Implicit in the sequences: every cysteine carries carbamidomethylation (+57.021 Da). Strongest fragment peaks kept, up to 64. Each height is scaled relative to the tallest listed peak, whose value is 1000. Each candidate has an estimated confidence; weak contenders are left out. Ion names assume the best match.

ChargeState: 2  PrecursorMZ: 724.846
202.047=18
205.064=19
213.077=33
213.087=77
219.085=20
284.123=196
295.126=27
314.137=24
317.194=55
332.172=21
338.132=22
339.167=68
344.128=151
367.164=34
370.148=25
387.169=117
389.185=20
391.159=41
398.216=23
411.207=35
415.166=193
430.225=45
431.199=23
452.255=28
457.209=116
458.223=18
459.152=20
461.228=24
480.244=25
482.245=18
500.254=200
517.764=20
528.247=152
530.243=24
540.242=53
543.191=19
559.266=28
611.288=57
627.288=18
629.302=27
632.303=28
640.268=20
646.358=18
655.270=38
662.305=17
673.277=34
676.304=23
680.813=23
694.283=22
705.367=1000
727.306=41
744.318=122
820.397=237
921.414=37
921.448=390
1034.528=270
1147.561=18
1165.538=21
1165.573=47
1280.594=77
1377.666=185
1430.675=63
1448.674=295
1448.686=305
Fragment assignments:
mz,ion
705.367,y6
921.448,y8
1448.686,parent
1034.528,y9
820.397,y7
500.254,a5
284.123,b3
415.166,b4
1377.666,y12
528.247,b5
344.128,internal PDM
744.318,b7
387.169,a4
457.209,internal PDML
213.087,internal PD
1280.594,y11
611.288,b6-H2O
317.194,y3
1165.573,y10
629.302,b6
314.137,internal TDP
461.228,y8 2+
680.813,y12-NH3 2+
517.764,y9 2+
389.185,internal PQY
1147.561,y10-H2O
Possible identities:
#1 APDMLTDPQYAAR | confident
PTMs: none
Chemical formula: C62H97N17O21S
Theoretical neutral mass: 1447.6766 Da
Matched intensity: 75%
Taxon: Caulobacter vibrioides
Observed mass: 1447.677 Da
Stretches of unproven order: P8-Y10, A11-R13

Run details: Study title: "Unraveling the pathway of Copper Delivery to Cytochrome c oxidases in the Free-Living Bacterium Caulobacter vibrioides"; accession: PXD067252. Taxon: Caulobacter vibrioides NA1000. Sample conditions: strain: NA1000; material: whole cells. Enzyme: trypsin. Instrument: timsTOF Pro.